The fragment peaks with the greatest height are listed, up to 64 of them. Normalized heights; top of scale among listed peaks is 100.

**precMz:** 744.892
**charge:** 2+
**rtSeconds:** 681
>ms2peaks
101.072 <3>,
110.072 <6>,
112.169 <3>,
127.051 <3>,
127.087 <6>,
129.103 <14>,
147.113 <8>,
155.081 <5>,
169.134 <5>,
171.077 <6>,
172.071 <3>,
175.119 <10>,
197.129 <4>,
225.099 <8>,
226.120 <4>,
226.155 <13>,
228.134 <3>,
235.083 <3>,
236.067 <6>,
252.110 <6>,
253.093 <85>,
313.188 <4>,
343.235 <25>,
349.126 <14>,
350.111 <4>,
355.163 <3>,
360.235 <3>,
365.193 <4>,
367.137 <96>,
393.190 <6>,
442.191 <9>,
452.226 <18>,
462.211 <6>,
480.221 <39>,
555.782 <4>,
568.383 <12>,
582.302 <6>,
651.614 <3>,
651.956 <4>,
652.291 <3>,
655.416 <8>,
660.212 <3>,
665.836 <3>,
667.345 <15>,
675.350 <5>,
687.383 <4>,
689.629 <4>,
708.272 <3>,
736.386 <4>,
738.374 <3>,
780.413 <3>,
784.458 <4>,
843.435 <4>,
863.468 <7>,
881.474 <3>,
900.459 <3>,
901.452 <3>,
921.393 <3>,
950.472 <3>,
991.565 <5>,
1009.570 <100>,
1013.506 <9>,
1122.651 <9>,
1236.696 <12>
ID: DHNIPQESPKPVK
Confidence in the match: 99%
Other candidates: -
Monoisotopic mass: 1487.7732 Da; Intensity explained: 81%; Cleavages seen: 9 of 12; Observed mass: 1487.769 Da
Peak annotations: 147.11 -> y1; 343.24 -> y3; 568.38 -> y5; 655.42 -> y6; 784.46 -> y7; 1009.57 -> y9; 1122.65 -> y10; 1236.70 -> y11; 687.38 -> y12++; 253.09 -> b2; 367.14 -> b3; 480.22 -> b4; 129.10 -> y1-H2O; 991.57 -> y9-H2O; 235.08 -> b2-H2O; 349.13 -> b3-H2O; 350.11 -> b3-NH3; 462.21 -> b4-H2O; 225.10 -> a2; 452.23 -> a4; 736.39 -> parent-NH3++; 169.13 -> internal-PV-CO; 197.13 -> internal-PV; 226.12 -> internal-PQ; 226.16 -> internal-PK; 228.13 -> internal-NI; 252.11 -> internal-HN; 313.19 -> internal-SPK; 355.16 -> internal-PQE; 365.19 -> internal-HNI; 442.19 -> internal-PQES; 667.35 -> internal-PQESPK; 101.07 -> Q immonium; 110.07 -> H immonium

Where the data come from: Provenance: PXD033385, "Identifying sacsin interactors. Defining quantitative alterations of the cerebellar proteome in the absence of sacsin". Species in the dataset: Homo sapiens and Mus musculus. Sample details: strain: SH-SY5Y; material: SH-SY5Y cells differentiated into neurons; genotype: wild type; treatment: anti-sacsin immunoprecipitation; extract: sacsin immunoprecipitation eluate; method: Q Exactive HF. Digestion enzyme: trypsin. Peptides were fragmented with HCD.